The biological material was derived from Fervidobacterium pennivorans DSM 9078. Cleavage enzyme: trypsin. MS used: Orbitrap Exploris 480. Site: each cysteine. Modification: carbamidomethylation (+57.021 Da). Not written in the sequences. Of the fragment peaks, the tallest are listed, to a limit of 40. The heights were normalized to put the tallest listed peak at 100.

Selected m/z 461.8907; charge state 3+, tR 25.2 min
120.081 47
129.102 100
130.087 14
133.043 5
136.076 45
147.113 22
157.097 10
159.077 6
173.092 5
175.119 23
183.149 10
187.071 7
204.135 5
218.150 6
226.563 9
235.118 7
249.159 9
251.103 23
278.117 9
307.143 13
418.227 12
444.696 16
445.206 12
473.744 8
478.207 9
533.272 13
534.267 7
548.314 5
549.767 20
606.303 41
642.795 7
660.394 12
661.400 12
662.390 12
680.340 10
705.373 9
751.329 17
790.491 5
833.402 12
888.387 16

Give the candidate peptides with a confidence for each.
VGEPLHSVEECK
Probability: 0.99
Alternatives: none close

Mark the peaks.
a2 129.102, y1-NH3 130.087, immonium C(cam) 133.043, y1 147.113, b2 157.097, y2 307.143, y7^2 444.696, y9^2 549.767, y11^2 642.795, y6 751.329, y7 888.387

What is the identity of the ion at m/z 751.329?
m/z 751.329 is identified as y6, representing the last 6 residues (SVEECK), charge 1+.

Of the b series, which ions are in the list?
b2.